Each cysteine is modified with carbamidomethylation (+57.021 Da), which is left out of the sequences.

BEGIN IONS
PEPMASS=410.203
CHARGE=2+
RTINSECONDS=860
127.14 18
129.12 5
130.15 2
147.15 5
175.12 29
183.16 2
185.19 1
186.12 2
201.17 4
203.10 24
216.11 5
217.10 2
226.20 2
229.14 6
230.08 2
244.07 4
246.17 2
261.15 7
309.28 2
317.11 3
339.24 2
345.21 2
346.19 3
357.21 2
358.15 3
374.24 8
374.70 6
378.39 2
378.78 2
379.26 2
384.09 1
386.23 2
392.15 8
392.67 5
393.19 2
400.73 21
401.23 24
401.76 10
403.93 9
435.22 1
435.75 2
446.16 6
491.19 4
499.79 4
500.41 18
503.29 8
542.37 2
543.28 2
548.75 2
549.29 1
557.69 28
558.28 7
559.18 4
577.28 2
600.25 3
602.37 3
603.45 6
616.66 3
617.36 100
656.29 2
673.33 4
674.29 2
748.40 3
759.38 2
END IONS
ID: AMNELGGK (0.99)
Chemical formula: C33H58N10O12S
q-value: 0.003
Precursor neutral mass: 818.391 Da
Order taken from the database: none
Peak labels:
  129.12 y1-H2O
  147.15 y1
  175.12 a2
  203.10 b2
  261.15 y3
  317.11 b3
  357.21 y4-NH3
  374.24 y4
  374.70 y7 2+
  401.23 precursor-H2O 2+
  446.16 b4
  503.29 y5
  617.36 y6
  673.33 b7
  674.29 b7 M+1
  748.40 y7

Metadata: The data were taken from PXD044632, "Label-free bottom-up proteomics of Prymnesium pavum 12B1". Sample organism: Prymnesium parvum. Proteins were subjected to digestion with trypsin. MS2 spectra: CID, acquired on Orbitrap Fusion. Fragment tolerance: 0.5 m/z.